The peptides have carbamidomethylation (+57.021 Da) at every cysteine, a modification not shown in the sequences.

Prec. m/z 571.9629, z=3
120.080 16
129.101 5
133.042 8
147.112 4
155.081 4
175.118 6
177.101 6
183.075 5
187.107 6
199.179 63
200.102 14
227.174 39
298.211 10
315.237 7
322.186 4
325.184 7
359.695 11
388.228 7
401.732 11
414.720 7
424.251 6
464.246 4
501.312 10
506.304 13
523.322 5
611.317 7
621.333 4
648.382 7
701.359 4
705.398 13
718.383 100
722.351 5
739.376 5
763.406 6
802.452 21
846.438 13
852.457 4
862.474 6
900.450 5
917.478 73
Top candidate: NPIVVNDCPGFLVNR - very strong, 98%
Calculated monoisotopic mass: 1712.8668 Da | Mass error: +0.0 ppm | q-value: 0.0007
What each peak is: 175.118 (y1) | 388.228 (y3) | 501.312 (y4) | 648.382 (y5) | 705.398 (y6) | 802.452 (y7) | 401.732 (y7^2) | 325.184 (b3) | 424.251 (b4) | 523.322 (b5) | 120.080 (imm F) | 133.042 (imm C(cam))

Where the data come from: Digestion enzyme: trypsin. How were the spectra acquired? On Orbitrap Exploris 480, using HCD.